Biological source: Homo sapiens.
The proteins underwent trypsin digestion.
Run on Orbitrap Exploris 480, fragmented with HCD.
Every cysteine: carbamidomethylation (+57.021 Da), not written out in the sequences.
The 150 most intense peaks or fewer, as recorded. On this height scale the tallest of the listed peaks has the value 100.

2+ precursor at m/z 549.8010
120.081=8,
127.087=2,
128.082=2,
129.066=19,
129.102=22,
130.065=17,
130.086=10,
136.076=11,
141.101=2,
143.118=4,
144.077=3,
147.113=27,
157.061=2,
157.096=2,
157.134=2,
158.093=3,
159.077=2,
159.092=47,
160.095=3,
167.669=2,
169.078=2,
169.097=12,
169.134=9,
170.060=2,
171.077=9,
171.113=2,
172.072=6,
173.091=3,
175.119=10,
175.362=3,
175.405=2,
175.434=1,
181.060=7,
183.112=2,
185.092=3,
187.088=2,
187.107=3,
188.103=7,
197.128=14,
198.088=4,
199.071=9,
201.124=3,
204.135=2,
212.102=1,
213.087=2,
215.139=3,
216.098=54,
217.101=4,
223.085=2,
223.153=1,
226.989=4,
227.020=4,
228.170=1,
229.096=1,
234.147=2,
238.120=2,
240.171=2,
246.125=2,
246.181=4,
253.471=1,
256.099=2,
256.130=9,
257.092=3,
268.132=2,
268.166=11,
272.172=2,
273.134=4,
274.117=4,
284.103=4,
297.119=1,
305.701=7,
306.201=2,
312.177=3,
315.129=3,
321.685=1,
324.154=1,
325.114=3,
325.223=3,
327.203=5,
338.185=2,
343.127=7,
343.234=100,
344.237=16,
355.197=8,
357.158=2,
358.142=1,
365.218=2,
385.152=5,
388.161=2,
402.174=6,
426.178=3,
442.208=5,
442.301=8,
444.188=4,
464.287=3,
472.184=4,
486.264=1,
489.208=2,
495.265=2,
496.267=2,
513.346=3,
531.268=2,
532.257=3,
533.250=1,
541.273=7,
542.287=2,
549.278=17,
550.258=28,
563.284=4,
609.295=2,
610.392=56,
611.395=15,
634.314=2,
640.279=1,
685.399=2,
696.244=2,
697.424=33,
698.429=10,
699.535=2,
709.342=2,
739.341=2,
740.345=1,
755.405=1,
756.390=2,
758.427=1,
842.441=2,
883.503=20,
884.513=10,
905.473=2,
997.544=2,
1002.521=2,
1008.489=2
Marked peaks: 129.102 y1-H2O, 130.086 y1-NH3, 141.101 internal PA-CO, 143.118 internal AV-CO, 147.113 y1, 157.096 internal SP-CO, 159.092 W immonium, 160.095 W immonium M+1, 169.097 internal PA, 169.134 internal VP-CO, 171.113 internal AV, 185.092 internal SP, 188.103 a2, 197.128 internal VP, 198.088 b2-H2O, 199.071 b2-NH3, 216.098 b2, 217.101 b2 M+1, 228.170 y2-H2O, 238.120 internal SPA-H2O, 246.125 internal WS-CO, 246.181 y2, 256.130 internal SPA, 268.166 internal PAV, 274.117 internal WS, 305.701 y6^2, 306.201 y6^2 M+1, 325.223 y3-H2O, 343.234 y3, 344.237 y3 M+1, 355.197 internal SPAV, 365.218 internal PAVP, 385.152 b3-NH3, 388.161 internal NWS, 402.174 b3, 442.208 internal WSPA, 442.301 y4, 464.287 internal PAVPV, 472.184 b4-NH3, 489.208 b4, 610.392 y6, 611.395 y6 M+1, 640.279 b6-NH3, 697.424 y7, 698.429 y7 M+1, 739.341 b7-NH3, 740.345 b7-NH3 M+1, 883.503 y8, 884.513 y8 M+1, 997.544 y9
Proposed peptide: TNWSPAVPVK
Confidence: 99%
Alternatives: none
Modified residues: none
Formula: C51H79N13O14
Calculated monoisotopic mass: 1097.5869 Da
Bond coverage: 8 of 9
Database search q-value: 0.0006
Observed mass: 1097.587 Da
Order taken from the database: P5-A6